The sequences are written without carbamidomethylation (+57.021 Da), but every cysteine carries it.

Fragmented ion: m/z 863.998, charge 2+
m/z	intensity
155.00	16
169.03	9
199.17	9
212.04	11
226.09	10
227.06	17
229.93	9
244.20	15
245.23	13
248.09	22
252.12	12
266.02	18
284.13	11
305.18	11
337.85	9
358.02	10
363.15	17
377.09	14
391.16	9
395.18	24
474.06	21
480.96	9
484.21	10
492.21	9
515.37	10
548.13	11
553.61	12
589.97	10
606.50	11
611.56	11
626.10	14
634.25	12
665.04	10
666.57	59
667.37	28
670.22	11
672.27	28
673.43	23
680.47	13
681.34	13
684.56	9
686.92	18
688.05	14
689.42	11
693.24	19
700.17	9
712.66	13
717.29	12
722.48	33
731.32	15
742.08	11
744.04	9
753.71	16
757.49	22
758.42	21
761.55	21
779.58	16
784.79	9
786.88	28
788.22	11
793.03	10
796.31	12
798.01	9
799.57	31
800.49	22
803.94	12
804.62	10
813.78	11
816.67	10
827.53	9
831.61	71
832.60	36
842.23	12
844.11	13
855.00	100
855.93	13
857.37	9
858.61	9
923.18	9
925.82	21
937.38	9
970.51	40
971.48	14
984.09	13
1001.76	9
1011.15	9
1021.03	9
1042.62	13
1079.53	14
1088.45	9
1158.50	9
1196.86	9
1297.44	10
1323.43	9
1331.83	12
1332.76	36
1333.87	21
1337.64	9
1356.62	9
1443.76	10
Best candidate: EK[Label:13C(6)15N(2)]EPEK[Label:13C(6)15N(2)]PAK[Label:13C(6)15N(2)]PLTAEK[Label:13C(6)15N(2)]
Conf.: 99%
Monoisotopic mass: 1725.9818 Da | Bonds covered: 9 of 14 | Protein: Stromal membrane-associated protein 1 (SMAP1, Q8IYB5) | Taxon: Homo sapiens | Observed mass: 1725.981 Da
Fragment assignments:
ion	m/z
y1	155.00
b2-H2O	248.09
b2	266.02
y2	284.13
b3-H2O	377.09
b3	395.18
b4	492.21
y6	666.57
y6 13C	667.37
b13(2+) or y13-H2O(2+)	722.48
b6	757.49
y14(2+)	799.57
prec-H2O(2+)	855.00
y9	970.51
y9 13C	971.48
b10	1158.50
y12	1332.76
y12 13C	1333.87
b13	1443.76

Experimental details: Sample organism: Homo sapiens. The mass spectrometer used for acquisition was Orbitrap Fusion. Fragment tolerance: 0.5 m/z.